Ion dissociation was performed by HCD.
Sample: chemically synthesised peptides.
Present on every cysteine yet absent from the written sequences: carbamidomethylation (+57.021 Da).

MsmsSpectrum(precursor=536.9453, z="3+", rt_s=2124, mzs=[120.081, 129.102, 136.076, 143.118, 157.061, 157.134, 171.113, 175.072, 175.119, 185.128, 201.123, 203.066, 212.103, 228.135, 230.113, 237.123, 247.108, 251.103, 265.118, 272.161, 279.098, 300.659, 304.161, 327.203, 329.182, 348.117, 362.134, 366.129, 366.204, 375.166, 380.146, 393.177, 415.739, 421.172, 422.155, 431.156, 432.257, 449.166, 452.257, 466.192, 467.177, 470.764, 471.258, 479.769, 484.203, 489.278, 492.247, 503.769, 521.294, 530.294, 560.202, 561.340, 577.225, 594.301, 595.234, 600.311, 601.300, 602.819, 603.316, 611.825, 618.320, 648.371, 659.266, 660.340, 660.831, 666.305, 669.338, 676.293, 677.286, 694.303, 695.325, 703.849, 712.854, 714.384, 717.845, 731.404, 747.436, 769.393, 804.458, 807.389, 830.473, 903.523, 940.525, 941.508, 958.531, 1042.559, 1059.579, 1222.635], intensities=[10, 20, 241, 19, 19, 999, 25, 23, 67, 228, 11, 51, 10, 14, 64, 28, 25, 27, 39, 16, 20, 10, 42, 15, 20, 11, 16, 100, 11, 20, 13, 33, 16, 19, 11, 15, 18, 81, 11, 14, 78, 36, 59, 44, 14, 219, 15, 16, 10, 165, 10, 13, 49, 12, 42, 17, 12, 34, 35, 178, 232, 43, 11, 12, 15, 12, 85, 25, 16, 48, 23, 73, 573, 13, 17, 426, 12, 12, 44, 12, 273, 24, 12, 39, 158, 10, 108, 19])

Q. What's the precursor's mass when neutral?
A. The expression (m/z − 1.00728) × 3 evaluates to 1607.814 Da.

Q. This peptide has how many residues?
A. 14 residues.

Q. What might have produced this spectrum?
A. AISDYTQVLEGKER
ID confidence: 0.99

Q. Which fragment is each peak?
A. immonium Y (136.076), a2 (157.134), int. SD-CO (175.072), y1 (175.119), b2 (185.128), int. IS (201.123), int. SD (203.066), int. TQ-H2O (212.103), int. QV (228.135), int. TQ (230.113), int. YT-CO (237.123), int. YT-H2O (247.108), int. DY-CO (251.103), int. YT (265.118), b3 (272.161), int. DY (279.098), y5-H2O^2 (300.659), y2 (304.161), int. TQV (329.182), int. SDY-H2O (348.117), int. DYT-H2O (362.134), int. SDY (366.129), y6^2 (366.204), int. YTQ-H2O (375.166), int. DYT (380.146), int. YTQ (393.177), y7^2 (415.739), y3 (432.257), int. SDYT (467.177), y8-H2O^2 (470.764), y8^2 (479.769), y4 (489.278), int. YTQV (492.247), y9^2 (530.294), y5-H2O (600.311), y10-H2O^2 (602.819), y10-NH3^2 (603.316), y10^2 (611.825), y5 (618.320), y11-NH3^2 (660.831), y11^2 (669.338), y12-H2O^2 (703.849), y12^2 (712.854), y6-NH3 (714.384), y6 (731.404), y13^2 (769.393), y7 (830.473), y8-H2O (940.525), y8-NH3 (941.508), y8 (958.531), y9-NH3 (1042.559), y9 (1059.579), y10 (1222.635)

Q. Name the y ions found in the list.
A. y1, y2, y3, y4, y5, y6, y7, y8, y9, y10, y11, y12 and y13.

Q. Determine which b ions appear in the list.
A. b2 and b3.

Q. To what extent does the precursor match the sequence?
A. That is an error of -0.9 ppm, since the calculated m/z is 536.9458.

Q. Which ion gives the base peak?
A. m/z 157.134: a2, the first 2 residues (AI), charge 1+, minus CO.